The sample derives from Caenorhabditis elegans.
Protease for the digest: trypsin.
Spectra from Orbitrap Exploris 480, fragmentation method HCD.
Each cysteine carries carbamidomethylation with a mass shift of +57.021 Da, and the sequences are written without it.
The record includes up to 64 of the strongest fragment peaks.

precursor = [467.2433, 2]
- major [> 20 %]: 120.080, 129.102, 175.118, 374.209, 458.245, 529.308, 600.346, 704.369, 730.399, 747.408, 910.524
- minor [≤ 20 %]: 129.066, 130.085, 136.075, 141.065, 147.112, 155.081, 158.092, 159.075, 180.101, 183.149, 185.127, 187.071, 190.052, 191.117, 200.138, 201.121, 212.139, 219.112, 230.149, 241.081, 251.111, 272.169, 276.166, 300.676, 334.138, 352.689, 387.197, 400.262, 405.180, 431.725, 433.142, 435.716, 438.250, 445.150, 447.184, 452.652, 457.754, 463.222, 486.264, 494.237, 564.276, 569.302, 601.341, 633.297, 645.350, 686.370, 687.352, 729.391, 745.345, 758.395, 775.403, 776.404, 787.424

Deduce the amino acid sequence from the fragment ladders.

Precursor neutral mass is 932.472 Da (m/z 467.2433, charge state 2+).

y series, C-terminal residue first, counted from water plus a proton (19.018):
y1 175.118: +156.100 = R
y2 272.169: +97.051 = P
y3 400.262: +128.093 = K
y4 529.308: +129.046 = E
y5 600.346: +71.038 = A
y6 747.408: +147.062 = F
Intact peptide (MH+) less the final y ion: 186.07 = a mass that would fit W, or A + D, or E + G

b series | from N-terminus | start H+ (1.007):
b(n) 187.071: +186.064 = a mass that would fit W, or A + D, or E + G
b(n) 334.138: +147.067 = F
b(n) 405.180: +71.042 = A

Partial sequence: [186.064 Da]FAEKPR.

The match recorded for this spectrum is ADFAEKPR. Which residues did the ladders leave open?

186.064 = AD (calculated 186.064)
Calculated mass 932.472 Da; observed 932.472 Da.

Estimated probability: 0.99
Peak labels: y1 at 175.118; y2 at 272.169; y3 at 400.262; y4 at 529.308; y5 at 600.346; y5²⁺ at 300.676; y6 at 747.408; y6²⁺ at 374.209; y7²⁺ at 431.725; b2 at 187.071; b3 at 334.138; b4 at 405.180; y1-NH3 at 158.092; y6-H2O at 729.391; a2 at 159.075; int. FA-CO at 191.117; int. FA at 219.112; imm F at 120.080